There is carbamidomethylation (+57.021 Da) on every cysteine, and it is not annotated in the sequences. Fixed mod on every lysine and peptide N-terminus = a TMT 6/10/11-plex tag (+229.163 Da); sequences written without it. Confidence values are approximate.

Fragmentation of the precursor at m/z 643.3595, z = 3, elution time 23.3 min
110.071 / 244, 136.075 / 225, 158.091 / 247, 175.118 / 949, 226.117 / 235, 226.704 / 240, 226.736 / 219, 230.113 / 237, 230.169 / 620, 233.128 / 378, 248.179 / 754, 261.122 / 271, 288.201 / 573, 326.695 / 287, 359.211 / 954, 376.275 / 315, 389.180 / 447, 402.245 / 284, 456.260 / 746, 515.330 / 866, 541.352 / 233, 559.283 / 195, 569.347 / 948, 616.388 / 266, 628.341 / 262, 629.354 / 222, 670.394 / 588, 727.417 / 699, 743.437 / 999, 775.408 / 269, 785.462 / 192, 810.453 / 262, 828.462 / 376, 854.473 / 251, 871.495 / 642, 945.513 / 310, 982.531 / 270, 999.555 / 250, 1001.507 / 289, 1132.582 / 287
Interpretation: EPLTGTTQQVEIQVR
ID confidence: very high
Could also be: nothing close
PTMs: only the fixed ones
Formula: C80[13C]4H143N22[15N]O28
Monoisotopic mass: 1927.0577 Da
Explained intensity: 62%
Bond coverage: 12 of 14
Precursor neutral mass: 1927.057 Da
Order taken from the database: V10-E11, Q13-V14
Peak identities: 158.091 is y1-NH3+, 175.118 is y1+, 230.113 is internal TQ, 230.169 is whole tag, 359.211 is b1+, 402.245 is y3+, 456.260 is b2+, 515.330 is y4+, 541.352 is a3+, 569.347 is b3+, 670.394 is b4+, 727.417 is b5+, 743.437 is y6+, 810.453 is b6-H2O+, 828.462 is b6+, 854.473 is y7-NH3+, 871.495 is y7+, 982.531 is y8-NH3+, 999.555 is y8+

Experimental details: Taxon: Arabidopsis thaliana. Proteolytic enzyme: trypsin. Spectra were acquired by HCD fragmentation; the instrument was Q Exactive.